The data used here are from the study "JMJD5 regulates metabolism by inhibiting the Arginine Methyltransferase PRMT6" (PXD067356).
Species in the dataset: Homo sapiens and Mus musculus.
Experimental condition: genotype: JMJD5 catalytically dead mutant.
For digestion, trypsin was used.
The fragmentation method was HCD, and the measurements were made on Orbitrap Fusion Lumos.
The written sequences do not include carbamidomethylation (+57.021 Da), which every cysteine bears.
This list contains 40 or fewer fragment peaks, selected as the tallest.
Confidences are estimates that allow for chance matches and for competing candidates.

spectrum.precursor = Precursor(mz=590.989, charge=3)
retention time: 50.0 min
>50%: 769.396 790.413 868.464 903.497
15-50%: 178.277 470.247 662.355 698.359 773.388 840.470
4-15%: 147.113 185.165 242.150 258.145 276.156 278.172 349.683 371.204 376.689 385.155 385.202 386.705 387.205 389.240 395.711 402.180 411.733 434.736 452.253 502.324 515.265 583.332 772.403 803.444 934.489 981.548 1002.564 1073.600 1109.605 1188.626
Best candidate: ARNQLDAVLQCLLEK
Confidence: high, 99%
Modifications: only the fixed ones
Theoretical neutral mass: 1769.9458 Da
Bonds covered: 11 of 14
Order not shown by the fragments: A1-Q4
Annotation: y1 147.11, int(QL) 242.15, y2-H2O 258.15, y2 276.16, b6²⁺ 349.68, b7-NH3²⁺ 376.69, b7²⁺ 385.20, y6-H2O²⁺ 386.71, int(CLL) 387.21, y3 389.24, y6²⁺ 395.71, int(LQC) 402.18, b8²⁺ 434.74, y7²⁺ 452.25, b4 470.25, y4 502.32, int(LQCL) 515.27, b5 583.33, y5 662.36, b6 698.36, b7 769.40, y6-NH3 773.39, y6 790.41, a8 840.47, b8 868.46, y7 903.50, b9 981.55, y8 1002.56, y9 1073.60, b10 1109.61, y10 1188.63